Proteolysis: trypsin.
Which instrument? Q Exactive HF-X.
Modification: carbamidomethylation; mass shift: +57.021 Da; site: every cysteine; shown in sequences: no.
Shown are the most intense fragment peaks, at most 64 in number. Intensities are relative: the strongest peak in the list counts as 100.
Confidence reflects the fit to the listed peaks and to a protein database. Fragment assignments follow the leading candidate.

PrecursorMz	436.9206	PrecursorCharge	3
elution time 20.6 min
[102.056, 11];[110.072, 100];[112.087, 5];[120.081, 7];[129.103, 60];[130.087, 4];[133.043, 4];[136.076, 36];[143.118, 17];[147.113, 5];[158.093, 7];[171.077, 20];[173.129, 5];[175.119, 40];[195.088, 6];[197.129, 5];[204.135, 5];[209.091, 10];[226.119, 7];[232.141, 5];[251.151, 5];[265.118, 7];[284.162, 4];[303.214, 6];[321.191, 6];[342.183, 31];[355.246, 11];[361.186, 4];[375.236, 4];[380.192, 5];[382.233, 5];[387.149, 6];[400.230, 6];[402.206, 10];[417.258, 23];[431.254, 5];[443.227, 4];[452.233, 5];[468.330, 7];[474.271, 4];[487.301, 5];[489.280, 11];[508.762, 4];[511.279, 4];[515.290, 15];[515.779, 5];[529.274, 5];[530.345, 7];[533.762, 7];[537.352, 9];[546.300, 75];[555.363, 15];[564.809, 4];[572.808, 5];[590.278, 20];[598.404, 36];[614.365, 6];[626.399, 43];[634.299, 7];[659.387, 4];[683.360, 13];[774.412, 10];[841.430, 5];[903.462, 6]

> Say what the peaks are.
175.12: y(1), 375.24: y(3), 489.28: y(4), 546.30: y(5), 683.36: y(6), 342.18: y(6)++, 841.43: y(8), 355.25: b(3), 468.33: b(4), 555.36: b(5), 626.40: b(6), 382.23: b(7)++, 511.28: b(10)++, 158.09: y(1)-NH3, 529.27: y(5)-NH3, 537.35: b(5)-H2O, 598.40: a(6), 195.09: internal HG, 110.07: imm H, 112.09: imm R-NH3

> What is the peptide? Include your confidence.
RVVISAHGNSLR
Certainty: 0.99
Likely interfering peptide: NKYEDEINKR (3+), giving 303.21: y(2), 417.26: y(3), 530.35: y(4), 659.39: y(5), 774.41: y(6)